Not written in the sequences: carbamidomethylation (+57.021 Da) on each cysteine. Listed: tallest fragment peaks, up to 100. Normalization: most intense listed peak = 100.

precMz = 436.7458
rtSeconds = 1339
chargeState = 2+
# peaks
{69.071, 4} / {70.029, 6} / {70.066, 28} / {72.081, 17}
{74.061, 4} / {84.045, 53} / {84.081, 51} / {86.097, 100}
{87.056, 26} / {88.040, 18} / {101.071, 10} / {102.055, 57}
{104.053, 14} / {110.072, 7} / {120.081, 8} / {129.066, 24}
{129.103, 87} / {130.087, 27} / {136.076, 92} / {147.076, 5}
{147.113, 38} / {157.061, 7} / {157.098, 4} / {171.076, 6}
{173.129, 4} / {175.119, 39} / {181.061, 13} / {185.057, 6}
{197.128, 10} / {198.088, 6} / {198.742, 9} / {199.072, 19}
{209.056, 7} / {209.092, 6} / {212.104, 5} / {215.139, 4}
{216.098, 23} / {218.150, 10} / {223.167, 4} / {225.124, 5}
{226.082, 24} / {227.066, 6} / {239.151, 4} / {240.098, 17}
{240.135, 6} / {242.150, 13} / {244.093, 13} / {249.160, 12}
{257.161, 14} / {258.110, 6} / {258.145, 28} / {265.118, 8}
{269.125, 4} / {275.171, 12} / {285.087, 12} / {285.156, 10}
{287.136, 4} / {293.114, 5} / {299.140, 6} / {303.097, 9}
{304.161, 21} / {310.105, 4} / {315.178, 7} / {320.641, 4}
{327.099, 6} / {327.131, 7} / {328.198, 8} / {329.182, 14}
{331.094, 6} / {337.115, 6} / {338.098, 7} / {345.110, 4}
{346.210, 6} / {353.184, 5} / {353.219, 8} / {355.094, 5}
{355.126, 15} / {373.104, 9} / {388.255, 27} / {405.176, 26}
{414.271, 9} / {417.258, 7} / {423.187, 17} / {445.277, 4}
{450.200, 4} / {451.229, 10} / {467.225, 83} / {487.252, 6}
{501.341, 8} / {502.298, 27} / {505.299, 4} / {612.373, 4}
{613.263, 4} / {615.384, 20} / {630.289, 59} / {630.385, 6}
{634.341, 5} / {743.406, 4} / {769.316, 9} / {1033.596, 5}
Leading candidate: EQLGVQAK, probability 0.99
Modified residues: none; Theoretical neutral mass: 871.4763 Da; Bonds covered: 6 of 7; Stretches of unproven order: E1-Q2
Fragment matches: 72.08 imm. V, 84.05 imm. E-H2O, 84.08 imm. K-NH3, 86.10 imm. L/I, 101.07 imm. Q, 102.06 a(1), 129.10 y(1)-H2O, 130.09 y(1)-NH3, 147.11 y(1), 218.15 y(2), 240.10 b(2)-H2O, 258.11 b(2), 285.16 int GVQ, 328.20 y(3)-H2O, 329.18 y(3)-NH3, 346.21 y(3), 353.18 b(3)-H2O, 445.28 y(4), 502.30 y(5), 615.38 y(6)

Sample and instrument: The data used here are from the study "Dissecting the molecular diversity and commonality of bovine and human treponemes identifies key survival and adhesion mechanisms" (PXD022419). The sample: organism: Treponema phagedenis; material: cell pellet. The proteins had been digested by trypsin. Instrument: Q Exactive.